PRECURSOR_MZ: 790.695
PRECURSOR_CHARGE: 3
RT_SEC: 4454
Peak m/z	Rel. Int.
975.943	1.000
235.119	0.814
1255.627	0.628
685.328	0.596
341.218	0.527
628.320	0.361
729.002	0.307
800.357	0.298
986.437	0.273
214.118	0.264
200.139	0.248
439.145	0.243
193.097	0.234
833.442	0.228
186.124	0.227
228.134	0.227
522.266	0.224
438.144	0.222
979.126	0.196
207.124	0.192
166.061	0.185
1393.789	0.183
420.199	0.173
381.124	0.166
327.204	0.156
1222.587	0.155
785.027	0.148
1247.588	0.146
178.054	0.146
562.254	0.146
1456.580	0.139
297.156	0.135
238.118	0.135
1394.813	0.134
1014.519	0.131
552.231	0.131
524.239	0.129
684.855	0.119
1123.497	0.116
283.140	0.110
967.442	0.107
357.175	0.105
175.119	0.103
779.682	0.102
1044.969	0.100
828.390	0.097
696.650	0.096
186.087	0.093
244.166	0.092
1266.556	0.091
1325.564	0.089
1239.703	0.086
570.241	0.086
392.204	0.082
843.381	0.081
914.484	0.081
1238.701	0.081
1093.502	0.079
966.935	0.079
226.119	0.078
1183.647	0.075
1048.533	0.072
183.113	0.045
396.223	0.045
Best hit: NAPHPQAVVMSDHWDYPYSR - high
Modified residues: none; Bonds covered: 11 of 19; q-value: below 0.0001; From protein: glycine dehydrogenase (aminomethyl-transferring) (NEMVEDRAFT_v1g173380, A7SR35); Position in protein: 499-518; Neutral mass: 2369.063 Da; Order not fixed by the main ion series: N1-A2, P5-V9, S11-D12, P17-S19
Fragment assignments: 175.12: y1 | 522.27: y4 | 685.33: y5 | 800.36: y6 | 986.44: y7 | 1123.50: y8 | 562.25: y8^2 | 1325.56: y10 | 975.94: y16^2 | 696.65: y17^3 | 729.00: y18^3 | 186.09: b2 | 283.14: b3 | 420.20: b4 | 914.48: b9 | 1247.59: b12 | 843.38: b15^2 | 966.94: y16-H2O^2 | 392.20: a4 | 785.03: precursor-NH3^3 | 297.16: PQA internal | 396.22: PQAV internal | 967.44: y16-H2O^2 M+1

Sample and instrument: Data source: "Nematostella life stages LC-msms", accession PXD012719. Biological source: Nematostella vectensis. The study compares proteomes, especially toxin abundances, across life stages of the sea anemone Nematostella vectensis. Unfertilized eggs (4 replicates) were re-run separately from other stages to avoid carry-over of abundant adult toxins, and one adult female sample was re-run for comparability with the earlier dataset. The sample was digested using trypsin. Fragmentation by HCD; spectra measured on Q Exactive.